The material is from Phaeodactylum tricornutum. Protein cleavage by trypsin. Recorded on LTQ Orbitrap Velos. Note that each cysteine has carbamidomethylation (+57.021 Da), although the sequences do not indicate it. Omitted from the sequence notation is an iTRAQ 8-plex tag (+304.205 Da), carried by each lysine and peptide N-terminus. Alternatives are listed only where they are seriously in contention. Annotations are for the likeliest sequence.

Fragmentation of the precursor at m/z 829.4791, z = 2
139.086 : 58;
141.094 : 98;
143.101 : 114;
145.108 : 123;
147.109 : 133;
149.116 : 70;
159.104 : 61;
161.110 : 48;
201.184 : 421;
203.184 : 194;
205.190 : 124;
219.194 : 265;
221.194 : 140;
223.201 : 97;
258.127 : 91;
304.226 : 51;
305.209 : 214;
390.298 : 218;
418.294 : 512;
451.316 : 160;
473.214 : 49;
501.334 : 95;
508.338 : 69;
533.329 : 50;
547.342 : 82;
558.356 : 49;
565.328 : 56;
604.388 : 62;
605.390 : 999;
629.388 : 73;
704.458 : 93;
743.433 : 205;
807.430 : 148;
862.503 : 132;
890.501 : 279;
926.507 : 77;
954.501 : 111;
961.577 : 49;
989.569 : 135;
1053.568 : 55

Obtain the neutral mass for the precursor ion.
1656.944 Da. Working: subtract the proton mass 1.00728 from the m/z, then multiply by 2.

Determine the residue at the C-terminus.
K, that is, lysine.

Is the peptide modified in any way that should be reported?
Yes. The peptide carries the following: oxidation on M2.

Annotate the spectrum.
451.316 y1 +K, 508.338 y2 +G, 605.390 y3 +P, 704.458 y4 +V, 418.294 b1 +I, 565.328 b2 +M[+15.9949], 807.430 b5 +GAN, 954.501 b6 +F, 1053.568 b7 +V, 501.334 b2-64, 558.356 b3-64, 629.388 b4-64, 743.433 b5-64, 890.501 b6-64, 989.569 b7-64, 390.298 a1, 926.507 a6, 305.209 intact tag

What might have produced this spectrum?
1. IM[+15.9949]GANFVPGK | secure, 99%

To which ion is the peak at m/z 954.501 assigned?
At m/z 954.501: b6, corresponding to the first 6 residues (IMGANF), charge 1+.

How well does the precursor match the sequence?
Referenced to the computed m/z of 829.4814, the error is -2.8 ppm.